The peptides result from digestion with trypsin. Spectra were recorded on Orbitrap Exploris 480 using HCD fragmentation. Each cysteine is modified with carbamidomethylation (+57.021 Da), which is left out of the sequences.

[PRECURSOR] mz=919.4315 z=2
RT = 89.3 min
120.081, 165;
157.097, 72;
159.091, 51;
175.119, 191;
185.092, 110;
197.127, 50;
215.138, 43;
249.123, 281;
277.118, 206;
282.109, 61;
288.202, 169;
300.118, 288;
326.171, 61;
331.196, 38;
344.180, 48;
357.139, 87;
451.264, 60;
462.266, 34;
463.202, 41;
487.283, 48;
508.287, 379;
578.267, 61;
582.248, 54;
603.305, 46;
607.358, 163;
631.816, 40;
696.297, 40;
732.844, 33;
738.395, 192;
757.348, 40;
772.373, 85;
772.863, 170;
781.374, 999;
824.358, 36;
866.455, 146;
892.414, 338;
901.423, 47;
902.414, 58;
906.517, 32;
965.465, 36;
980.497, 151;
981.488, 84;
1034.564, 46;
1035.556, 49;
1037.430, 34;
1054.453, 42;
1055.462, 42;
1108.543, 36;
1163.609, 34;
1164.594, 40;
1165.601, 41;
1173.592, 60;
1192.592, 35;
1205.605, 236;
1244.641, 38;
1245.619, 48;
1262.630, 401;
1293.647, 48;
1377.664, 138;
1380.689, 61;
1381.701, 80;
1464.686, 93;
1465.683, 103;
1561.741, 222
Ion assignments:
y1+ +R 175.12
y2+ +L 288.20
y3+ +Y 451.26
y4+ +G 508.29
y5+ +V 607.36
y6+ +M 738.40
y7+ +Q 866.46
y8+ +N 980.50
y9+ +Q 1108.54
y10+ +P 1205.61
y10++ 603.31
y11+ +G 1262.63
y11++ 631.82
y12+ +D 1377.66
y13+ +S 1464.69
y13++ 732.84
y14+ +P 1561.74
y14++ 781.37
b2+ +FE 277.12
y14-H2O++ 772.37
y14-NH3++ 772.86
a2+ 249.12
internal VG 157.10
internal PS 185.09
internal PSD-H2O 282.11
internal PSD 300.12
internal PSDG 357.14
internal PSDGPQ 582.25
imm(F) 120.08
y13+ M+1 1465.68
Candidate: FEPSDGPQNQMVGYLR
Confidence in the match: 0.99
Other candidates: none found
Modified residues: none; Elemental formula: C80H120N22O26S; Theoretical neutral mass: 1836.8465 Da; Error: +1.1 ppm; Intensity explained: 74%; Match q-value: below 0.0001; Observed mass: 1836.848 Da; Stretches of unproven order: F1-E2